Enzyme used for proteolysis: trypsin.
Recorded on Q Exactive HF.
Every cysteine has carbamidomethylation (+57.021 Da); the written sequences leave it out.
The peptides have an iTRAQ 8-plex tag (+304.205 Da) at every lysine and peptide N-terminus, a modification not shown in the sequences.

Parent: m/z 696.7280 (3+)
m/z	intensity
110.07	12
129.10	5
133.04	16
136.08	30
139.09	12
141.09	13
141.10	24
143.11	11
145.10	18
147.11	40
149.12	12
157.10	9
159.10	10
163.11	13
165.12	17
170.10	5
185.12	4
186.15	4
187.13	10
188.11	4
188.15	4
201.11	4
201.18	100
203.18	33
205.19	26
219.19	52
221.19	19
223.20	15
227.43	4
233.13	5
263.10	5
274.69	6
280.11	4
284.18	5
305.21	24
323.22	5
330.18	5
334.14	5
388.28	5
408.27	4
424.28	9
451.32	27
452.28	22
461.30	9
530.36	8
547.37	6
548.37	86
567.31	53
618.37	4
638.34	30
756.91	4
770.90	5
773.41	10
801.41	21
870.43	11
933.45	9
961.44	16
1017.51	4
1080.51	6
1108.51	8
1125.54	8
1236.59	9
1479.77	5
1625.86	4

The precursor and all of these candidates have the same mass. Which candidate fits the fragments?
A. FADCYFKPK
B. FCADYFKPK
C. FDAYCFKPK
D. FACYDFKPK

Option: C; peptide: FDAYCFKPK.

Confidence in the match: 0.99
Matched peaks: 451.32 = y1, 548.37 = y2, 274.69 = y2++, 452.28 = b1, 567.31 = b2, 638.34 = b3, 801.41 = b4, 961.44 = b5, 1108.51 = b6, 770.90 = b7++, 530.36 = y2-H2O, 424.28 = a1, 773.41 = a4, 1080.51 = a6, 133.04 = imm C(cam), 136.08 = imm Y, 305.21 = whole tag